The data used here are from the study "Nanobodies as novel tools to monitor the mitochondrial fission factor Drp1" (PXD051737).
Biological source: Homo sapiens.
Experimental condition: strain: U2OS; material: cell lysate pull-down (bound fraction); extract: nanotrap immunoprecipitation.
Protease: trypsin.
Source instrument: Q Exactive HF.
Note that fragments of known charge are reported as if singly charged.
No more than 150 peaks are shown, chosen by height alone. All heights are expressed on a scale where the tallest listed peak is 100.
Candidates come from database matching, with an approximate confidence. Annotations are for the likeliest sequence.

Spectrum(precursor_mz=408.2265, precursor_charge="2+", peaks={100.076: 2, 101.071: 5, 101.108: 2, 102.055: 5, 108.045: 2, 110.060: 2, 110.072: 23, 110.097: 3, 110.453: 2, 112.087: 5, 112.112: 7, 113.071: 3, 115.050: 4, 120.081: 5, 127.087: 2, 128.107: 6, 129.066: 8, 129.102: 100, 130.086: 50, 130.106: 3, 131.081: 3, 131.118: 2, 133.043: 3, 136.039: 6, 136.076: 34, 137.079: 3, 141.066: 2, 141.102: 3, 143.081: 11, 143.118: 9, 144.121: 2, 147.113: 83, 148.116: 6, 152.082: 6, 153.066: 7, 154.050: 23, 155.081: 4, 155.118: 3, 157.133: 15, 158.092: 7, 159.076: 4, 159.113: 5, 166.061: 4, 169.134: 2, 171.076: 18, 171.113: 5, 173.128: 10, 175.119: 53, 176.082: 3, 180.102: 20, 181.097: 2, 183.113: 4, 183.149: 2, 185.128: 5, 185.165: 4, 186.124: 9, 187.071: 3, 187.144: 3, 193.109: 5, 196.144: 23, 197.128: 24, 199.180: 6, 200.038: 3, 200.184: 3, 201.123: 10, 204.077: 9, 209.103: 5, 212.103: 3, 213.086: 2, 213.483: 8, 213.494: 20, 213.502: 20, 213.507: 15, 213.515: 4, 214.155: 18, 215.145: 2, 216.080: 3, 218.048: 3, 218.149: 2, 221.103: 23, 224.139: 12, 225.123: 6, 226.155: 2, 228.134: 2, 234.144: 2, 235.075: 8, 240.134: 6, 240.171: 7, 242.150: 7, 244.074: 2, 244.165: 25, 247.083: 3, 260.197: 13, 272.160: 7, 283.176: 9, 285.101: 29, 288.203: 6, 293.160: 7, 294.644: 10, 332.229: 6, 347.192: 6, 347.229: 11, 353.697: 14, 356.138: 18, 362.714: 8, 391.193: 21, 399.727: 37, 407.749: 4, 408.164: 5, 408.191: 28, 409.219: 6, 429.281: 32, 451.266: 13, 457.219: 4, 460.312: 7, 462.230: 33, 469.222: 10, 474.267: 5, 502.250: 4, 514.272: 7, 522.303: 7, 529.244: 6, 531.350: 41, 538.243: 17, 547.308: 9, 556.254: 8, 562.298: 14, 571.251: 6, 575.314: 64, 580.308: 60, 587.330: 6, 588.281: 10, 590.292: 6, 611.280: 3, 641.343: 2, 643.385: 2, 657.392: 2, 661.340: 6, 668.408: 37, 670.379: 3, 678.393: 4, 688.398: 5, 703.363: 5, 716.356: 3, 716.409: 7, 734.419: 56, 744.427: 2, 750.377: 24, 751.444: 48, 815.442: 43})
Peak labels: 101.108 imm K; 110.072 imm H; 129.102 y1-H2O; 130.086 y1-NH3; 130.106 y1-H2O iso1; 147.113 y1; 148.116 y1 iso1; 221.103 b2-CH4SO; 260.197 y2; 272.160 int(ALS); 285.101 b2; 347.229 y3; 356.138 b3; 409.219 int(HALS); 460.312 y4; 469.222 b4; 531.350 y5; 538.243 b5-H2O; 556.254 b5; 668.408 y6; 815.442 precursor
Interpretation: M[+15.9949]HALSLK - 99%
Elemental formula: C35H62N10O10S; Theoretical neutral mass: 814.4371 Da; Precursor mass error: +1.6 ppm; Backbone bonds with an ion: 6 of 6; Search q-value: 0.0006; Protein match: Nuclear pore complex protein Nup155 (NUP155, O75694); Species: Homo sapiens; Neutral mass: 814.438 Da; Order not shown by the fragments: none